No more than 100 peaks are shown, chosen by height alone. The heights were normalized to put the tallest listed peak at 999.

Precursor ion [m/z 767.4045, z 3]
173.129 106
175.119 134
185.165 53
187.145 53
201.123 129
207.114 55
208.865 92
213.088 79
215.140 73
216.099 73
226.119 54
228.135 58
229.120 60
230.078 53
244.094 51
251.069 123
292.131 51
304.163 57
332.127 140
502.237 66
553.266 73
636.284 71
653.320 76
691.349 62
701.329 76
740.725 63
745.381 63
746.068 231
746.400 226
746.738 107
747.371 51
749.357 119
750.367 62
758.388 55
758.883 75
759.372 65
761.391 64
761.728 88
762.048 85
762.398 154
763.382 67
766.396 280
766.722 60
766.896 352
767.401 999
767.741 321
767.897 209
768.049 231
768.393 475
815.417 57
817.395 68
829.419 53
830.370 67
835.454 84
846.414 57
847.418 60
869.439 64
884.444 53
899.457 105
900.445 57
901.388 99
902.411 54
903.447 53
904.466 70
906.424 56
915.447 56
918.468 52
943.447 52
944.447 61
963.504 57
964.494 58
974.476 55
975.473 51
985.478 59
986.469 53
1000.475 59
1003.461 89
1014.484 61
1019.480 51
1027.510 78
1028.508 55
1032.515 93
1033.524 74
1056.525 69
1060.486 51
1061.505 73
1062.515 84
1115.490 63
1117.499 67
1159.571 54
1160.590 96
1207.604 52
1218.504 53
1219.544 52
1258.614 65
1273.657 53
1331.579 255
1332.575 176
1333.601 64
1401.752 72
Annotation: 175.119 -> y1; 207.114 -> a2; 691.349 -> y5; 745.381 -> y6-NH3; 746.068 -> prec-CH4SO+++; 746.400 -> prec-CH4SO+++ 13C; 746.738 -> prec-CH4SO+++ 13C2; 761.391 -> prec-H2O+++; 761.728 -> prec-H2O+++ 13C; 762.398 -> y6; 763.382 -> y12++; 767.401 -> prec+++; 767.741 -> prec+++ 13C; 835.454 -> y7-CH4SO; 869.439 -> b15++; 899.457 -> y7; 1027.510 -> y8; 1028.508 -> y8 13C; 1160.590 -> b10; 1401.752 -> b12
Proposed sequence: SFIIRGTEQQIQHAQQM[Oxidation]IR
Certainty: 90%
Lower-ranked matches: none
Chemical formula: C98H162N32O30S | Monoisotopic mass: 2299.1855 Da | Mass error: +2.7 ppm | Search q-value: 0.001 | Measured neutral mass: 2299.192 Da | Residues whose order the peaks leave open: S1-T7, E8-Q10, Q16-I18

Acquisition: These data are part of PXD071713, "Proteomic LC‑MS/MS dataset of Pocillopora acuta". This sample is of Pocillopora acuta origin. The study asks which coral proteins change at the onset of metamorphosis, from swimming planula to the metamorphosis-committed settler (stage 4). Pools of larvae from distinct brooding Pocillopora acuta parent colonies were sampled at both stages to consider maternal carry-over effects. Recorded for this sample: material: whole larvae (pool of 10); time: planula larva. Proteins were digested with trypsin. Peptides were fragmented with HCD and the spectra were recorded on Q Exactive HF.